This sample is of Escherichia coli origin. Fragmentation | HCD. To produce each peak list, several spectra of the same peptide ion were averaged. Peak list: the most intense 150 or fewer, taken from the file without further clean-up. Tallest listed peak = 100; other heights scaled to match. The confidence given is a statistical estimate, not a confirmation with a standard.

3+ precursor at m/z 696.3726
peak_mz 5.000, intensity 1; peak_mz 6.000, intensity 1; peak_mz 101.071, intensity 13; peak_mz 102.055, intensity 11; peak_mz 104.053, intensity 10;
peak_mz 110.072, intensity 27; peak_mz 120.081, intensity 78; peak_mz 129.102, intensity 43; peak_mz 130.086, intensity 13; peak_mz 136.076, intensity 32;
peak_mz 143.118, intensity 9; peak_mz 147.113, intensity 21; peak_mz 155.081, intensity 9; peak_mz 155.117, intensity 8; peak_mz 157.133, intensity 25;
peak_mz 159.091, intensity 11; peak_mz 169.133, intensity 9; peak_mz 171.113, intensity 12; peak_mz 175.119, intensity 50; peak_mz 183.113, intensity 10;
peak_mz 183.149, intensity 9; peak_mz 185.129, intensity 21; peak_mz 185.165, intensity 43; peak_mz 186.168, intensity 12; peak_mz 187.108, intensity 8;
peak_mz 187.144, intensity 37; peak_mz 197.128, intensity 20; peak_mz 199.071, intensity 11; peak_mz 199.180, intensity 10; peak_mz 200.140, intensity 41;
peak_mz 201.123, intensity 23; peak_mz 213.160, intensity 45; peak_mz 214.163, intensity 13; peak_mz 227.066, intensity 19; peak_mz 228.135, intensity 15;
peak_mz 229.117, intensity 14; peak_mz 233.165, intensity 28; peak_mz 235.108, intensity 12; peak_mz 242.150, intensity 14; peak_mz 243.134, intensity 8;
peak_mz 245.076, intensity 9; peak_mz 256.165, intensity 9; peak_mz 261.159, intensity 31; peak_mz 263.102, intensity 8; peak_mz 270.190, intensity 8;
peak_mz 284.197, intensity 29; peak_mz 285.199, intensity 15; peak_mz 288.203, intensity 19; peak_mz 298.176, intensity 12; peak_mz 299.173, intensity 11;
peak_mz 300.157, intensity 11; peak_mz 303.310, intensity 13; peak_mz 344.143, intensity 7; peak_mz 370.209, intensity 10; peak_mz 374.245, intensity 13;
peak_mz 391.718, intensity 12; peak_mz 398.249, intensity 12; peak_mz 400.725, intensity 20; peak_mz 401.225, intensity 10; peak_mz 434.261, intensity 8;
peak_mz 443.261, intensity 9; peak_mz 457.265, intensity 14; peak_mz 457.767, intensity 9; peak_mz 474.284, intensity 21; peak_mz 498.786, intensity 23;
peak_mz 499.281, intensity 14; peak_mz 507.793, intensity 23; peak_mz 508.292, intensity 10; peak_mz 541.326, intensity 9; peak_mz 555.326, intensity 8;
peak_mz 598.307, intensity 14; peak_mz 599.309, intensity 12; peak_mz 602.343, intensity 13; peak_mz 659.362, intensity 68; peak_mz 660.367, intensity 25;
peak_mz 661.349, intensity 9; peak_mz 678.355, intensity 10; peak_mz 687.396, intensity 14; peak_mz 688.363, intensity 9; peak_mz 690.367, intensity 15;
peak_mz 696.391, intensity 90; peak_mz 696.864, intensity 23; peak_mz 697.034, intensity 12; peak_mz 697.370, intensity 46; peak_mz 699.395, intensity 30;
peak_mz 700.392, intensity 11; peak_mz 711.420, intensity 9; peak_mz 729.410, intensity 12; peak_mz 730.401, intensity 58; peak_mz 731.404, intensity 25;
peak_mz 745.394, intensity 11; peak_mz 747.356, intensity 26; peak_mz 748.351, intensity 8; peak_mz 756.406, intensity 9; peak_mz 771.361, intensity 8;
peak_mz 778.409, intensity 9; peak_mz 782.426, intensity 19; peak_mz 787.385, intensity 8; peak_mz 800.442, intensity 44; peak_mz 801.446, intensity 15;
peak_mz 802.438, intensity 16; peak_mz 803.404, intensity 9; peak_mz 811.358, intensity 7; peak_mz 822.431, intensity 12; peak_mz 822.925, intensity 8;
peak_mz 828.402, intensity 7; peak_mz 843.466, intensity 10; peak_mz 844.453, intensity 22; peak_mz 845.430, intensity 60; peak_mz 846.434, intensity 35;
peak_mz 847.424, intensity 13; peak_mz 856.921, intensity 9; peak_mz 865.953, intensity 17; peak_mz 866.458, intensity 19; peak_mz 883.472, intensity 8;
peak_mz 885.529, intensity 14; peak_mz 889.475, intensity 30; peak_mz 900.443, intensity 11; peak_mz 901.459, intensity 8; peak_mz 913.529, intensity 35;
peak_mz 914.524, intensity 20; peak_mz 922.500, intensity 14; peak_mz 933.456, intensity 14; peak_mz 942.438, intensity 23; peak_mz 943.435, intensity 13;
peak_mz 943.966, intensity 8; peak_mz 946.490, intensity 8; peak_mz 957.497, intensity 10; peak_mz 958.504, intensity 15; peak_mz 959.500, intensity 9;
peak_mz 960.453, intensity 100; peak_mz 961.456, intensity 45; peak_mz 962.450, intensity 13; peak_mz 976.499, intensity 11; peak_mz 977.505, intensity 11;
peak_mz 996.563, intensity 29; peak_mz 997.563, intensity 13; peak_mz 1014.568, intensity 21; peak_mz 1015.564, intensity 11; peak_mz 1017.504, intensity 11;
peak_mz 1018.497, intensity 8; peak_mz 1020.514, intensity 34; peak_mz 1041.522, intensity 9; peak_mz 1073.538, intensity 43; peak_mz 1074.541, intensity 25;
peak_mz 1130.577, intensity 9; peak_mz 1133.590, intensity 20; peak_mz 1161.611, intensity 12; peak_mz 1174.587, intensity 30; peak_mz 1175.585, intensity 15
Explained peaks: 175.119 [y(1) +R], 288.203 [y(2) +L], 474.284 [y(3) +W], 602.343 [y(4) +Q], 659.362 [y(5) +G], 730.401 [y(6) +A], 845.430 [y(7) +D], 960.453 [y(8) +D], 1073.538 [y(9) +L], 1174.587 [y(10) +T], 270.190 [b(2) +IR], 398.249 [b(3) +Q], 699.395 [b(6) +PGF], 800.442 [b(7) +T], 400.725 [b(7)++], 913.529 [b(8) +L], 457.265 [b(8)++], 1014.568 [b(9) +T], 507.793 [b(9)++], 828.402 [y(7)-NH3], 942.438 [y(8)-H2O], 782.426 [b(7)-H2O], 391.718 [b(7)-H2O++], 996.563 [b(9)-H2O], 498.786 [b(9)-H2O++], 499.281 [b(9)-NH3++], 555.326 [b(10)-H2O++], 885.529 [a(8)], 690.367 [p-H2O+++], 155.081 [int(PG)], 201.123 [int(LD-CO)], 229.117 [int(LD)], 344.143 [int(LDD)], 101.071 [imm Q], 120.081 [imm F], 159.091 [imm W], 401.225 [b(7)++ isotope], 457.767 [b(8)++ isotope], 508.292 [b(9)++ isotope], 660.367 [y(5) isotope], 700.392 [b(6) isotope], 731.404 [y(6) isotope], 801.446 [b(7) isotope], 846.434 [y(7) isotope], 847.424 [y(7) 2nd isotope], 914.524 [b(8) isotope], 943.435 [y(8)-H2O isotope], 961.456 [y(8) isotope], 962.450 [y(8) 2nd isotope], 997.563 [b(9)-H2O isotope], 1015.564 [b(9) isotope], 1074.541 [y(9) isotope], 1175.585 [y(10) isotope]
Call: IRQPGFTLTLDDAGQWLR, probability 0.99
Molecular formula: C94H147N27O27
Bond coverage: 14 of 17
Order not shown by the fragments: I1-R2, P4-F6